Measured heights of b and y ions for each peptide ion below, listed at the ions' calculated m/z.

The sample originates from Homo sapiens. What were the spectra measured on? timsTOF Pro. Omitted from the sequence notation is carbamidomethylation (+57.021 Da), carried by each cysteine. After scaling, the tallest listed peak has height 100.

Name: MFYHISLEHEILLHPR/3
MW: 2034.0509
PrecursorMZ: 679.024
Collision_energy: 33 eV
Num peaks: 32
272.172 65 y2
279.116 56 b2
374.745 29 y6²⁺
409.231 47 y3
439.266 48 y7²⁺
442.180 11 b3
507.796 53 y8²⁺
511.244 26 b8²⁺
522.315 100 y4
572.317 42 y9²⁺
579.238 33 b4
579.774 55 b9²⁺
628.859 35 y10²⁺
635.399 65 y5
644.295 50 b10²⁺
672.375 29 y11²⁺
692.323 29 b5
700.837 35 b11²⁺
728.917 43 y12²⁺
748.483 53 y6
779.354 9 b6
797.447 43 y13²⁺
877.525 19 y7
878.978 31 y14²⁺
882.451 11 b14²⁺
892.439 29 b7
952.513 40 y15²⁺
1014.584 16 y8
1021.481 29 b8
1143.627 18 y9
1343.743 19 y11
1456.827 20 y12

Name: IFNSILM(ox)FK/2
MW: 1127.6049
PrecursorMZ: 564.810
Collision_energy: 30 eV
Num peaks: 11
261.160 54 b2
294.181 78 y2
375.203 42 b3
441.217 56 y3
462.235 58 b4
554.301 82 y4
575.319 52 b5
667.385 40 y5
754.417 71 y6
868.460 100 y7
1015.528 36 y8

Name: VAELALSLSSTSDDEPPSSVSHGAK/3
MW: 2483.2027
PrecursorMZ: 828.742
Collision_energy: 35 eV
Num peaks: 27
300.155 38 b3
413.239 92 b4
435.227 68 y9²⁺
483.754 100 y10²⁺
484.277 79 b5
499.262 14 y5
597.361 50 b6
605.789 67 y12²⁺
684.393 25 b7
685.363 30 y7
706.818 50 y14²⁺
772.395 97 y8
797.477 7 b8
800.858 68 y16²⁺
844.374 65 y17²⁺
869.448 59 y9
884.509 34 b9
900.916 49 y18²⁺
944.432 66 y19²⁺
966.500 36 y10
1000.974 39 y20²⁺
1036.493 72 y21²⁺
1072.589 39 b11
1093.035 41 y22²⁺
1157.556 45 y23²⁺
1193.074 55 y24²⁺
1210.570 25 y12

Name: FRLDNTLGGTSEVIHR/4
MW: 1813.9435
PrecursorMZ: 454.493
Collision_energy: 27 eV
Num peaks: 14
312.178 54 y2
370.706 17 y6²⁺
425.262 10 y3
524.330 100 y4
532.288 61 b4
538.280 21 b10²⁺
646.318 55 b12²⁺
646.331 20 b5
653.373 67 y5
740.405 35 y6
747.378 47 b6
841.453 15 y7
898.474 18 y8
974.505 82 b9

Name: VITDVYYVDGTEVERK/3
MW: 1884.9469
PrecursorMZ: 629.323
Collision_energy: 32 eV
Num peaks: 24
213.160 61 b2
266.166 64 y4²⁺
303.214 65 y2
314.207 47 b3
429.234 45 b4
432.257 37 y3
467.235 84 y8²⁺
516.770 59 y9²⁺
528.303 19 b5
531.325 24 y4
598.301 55 y10²⁺
660.367 43 y5
679.833 55 y11²⁺
691.366 6 b6
729.367 50 y12²⁺
761.415 42 y6
786.881 45 y13²⁺
818.437 61 y7
837.404 48 y14²⁺
854.429 43 b7
933.464 90 y8
1032.532 100 y9
1195.595 27 y10
1358.659 37 y11